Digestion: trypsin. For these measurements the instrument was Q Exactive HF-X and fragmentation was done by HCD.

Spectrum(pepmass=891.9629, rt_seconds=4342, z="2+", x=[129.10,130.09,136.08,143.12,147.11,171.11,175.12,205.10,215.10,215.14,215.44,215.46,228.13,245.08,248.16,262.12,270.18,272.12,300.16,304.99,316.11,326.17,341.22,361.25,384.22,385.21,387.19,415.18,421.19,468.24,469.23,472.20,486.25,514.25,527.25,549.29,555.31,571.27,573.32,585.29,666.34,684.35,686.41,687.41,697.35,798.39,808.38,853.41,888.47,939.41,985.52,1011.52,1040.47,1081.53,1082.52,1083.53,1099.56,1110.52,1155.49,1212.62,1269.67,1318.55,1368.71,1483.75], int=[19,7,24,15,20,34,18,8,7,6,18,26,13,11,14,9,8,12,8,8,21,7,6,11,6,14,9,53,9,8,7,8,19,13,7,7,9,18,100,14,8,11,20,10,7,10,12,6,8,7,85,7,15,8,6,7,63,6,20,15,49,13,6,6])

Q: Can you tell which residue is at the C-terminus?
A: Lysine, K.

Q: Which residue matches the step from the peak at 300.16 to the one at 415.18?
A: Observed 115.02, residue mass 115.03, matched to aspartate (D).

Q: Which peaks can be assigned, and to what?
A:
147.11 → y1 +K
248.16 → y2 +T
361.25 → y3 +L
573.32 → y5 +PD
686.41 → y6 +I
888.47 → y8 +SD
985.52 → y9 +P
1099.56 → y10 +N
1269.67 → y12 +GI
1483.75 → y14 +DV
171.11 → b2 +VA
300.16 → b3 +E
415.18 → b4 +D
514.25 → b5 +V
571.27 → b6 +G
684.35 → b7 +I
798.39 → b8 +N
129.10 → y1-H2O
130.09 → y1-NH3
555.31 → y5-H2O
1082.52 → y10-NH3
666.34 → b7-H2O
143.12 → a2
387.19 → a4
486.25 → a5
215.10 → internal DV
215.14 → internal LT
228.13 → internal IN
245.08 → internal ED
270.18 → internal VGI
272.12 → internal DVG
316.11 → internal AED
326.17 → internal DIP
384.22 → internal VGIN
385.21 → internal DVGI
1083.53 → y10-NH3 iso1

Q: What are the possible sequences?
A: VAEDVGINPSDIPDLTK - secure

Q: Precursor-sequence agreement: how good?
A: Error in ppm: +3.7 (calculated m/z 891.9596).

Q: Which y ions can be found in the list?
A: y1, y2, y3, y5, y6, y8, y9, y10, y12 and y14.

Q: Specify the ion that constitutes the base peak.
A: The m/z 573.32 peak is y5, meaning the last 5 residues (PDLTK), charge 1+.

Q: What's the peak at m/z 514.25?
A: m/z 514.25 is b5: the first 5 residues (VAEDV), charge 1+.